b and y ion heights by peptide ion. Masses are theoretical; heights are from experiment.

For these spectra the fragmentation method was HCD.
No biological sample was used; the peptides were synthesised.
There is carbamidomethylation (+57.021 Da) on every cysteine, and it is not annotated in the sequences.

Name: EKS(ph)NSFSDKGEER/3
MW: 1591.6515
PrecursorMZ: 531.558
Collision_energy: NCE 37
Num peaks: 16
175.119 320 y1
258.145 20 b2
304.162 170 y2
309.664 140 y5(2+)
367.177 50 y6(2+)
410.693 170 y7(2+)
433.204 100 y3
484.228 150 y8(2+)
490.226 999 y4
527.744 120 y9(2+)
584.765 70 y10(2+)
618.321 370 y5
733.348 190 y6
820.380 390 y7
967.448 110 y8
1054.480 30 y9

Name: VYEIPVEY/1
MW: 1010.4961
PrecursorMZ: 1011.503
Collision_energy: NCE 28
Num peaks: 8
263.139 370 b2
311.124 180 y2
392.182 719 b3
410.192 40 y3
505.266 70 b4
507.245 999 y4
602.318 30 b5
620.329 60 y5

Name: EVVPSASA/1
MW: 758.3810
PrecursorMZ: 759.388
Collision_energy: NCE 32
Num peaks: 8
177.087 80 y2
229.118 200 b2
248.124 70 y3
328.187 50 b3
335.156 60 y4
432.209 999 y5
531.277 90 y6
583.309 10 b6

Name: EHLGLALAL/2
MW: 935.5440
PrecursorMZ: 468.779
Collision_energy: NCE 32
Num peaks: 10
132.102 649 y1
203.139 400 y2
267.109 160 b2
311.171 20 b6(2+)
380.193 180 b3
437.214 110 b4
550.298 220 b5
621.336 999 b6
734.420 480 b7
805.457 150 b8

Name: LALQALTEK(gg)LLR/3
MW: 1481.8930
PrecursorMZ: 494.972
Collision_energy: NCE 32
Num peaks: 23
175.119 260 y1
185.128 599 b2
288.203 240 y2
298.213 60 b3
322.216 50 y4(2+)
386.737 30 y5(2+)
401.287 350 y3
426.271 80 b4
437.261 200 y6(2+)
493.803 80 y7(2+)
497.308 130 b5
529.322 80 y8(2+)
593.351 130 y9(2+)
598.356 20 b10(2+)
610.392 20 b6
643.425 380 y4
649.893 140 y10(2+)
685.412 80 y11(2+)
772.468 410 y5
873.515 999 y6
986.599 480 y7
1057.636 759 y8
1185.695 70 y9

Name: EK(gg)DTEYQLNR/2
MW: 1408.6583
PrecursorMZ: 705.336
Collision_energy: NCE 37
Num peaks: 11
175.119 200 y1
289.162 240 y2
372.188 60 b2
402.246 300 y3
487.215 30 b3
530.305 350 y4
588.262 10 b4
693.368 689 y5
822.410 390 y6
923.458 589 y7
1038.485 999 y8

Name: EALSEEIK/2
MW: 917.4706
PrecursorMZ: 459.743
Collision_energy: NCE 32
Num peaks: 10
147.113 160 y1
201.087 130 b2
260.197 270 y2
303.161 10 y5(2+)
359.703 40 y6(2+)
389.239 100 y3
518.282 200 y4
605.314 999 y5
718.398 250 y6
789.435 40 y7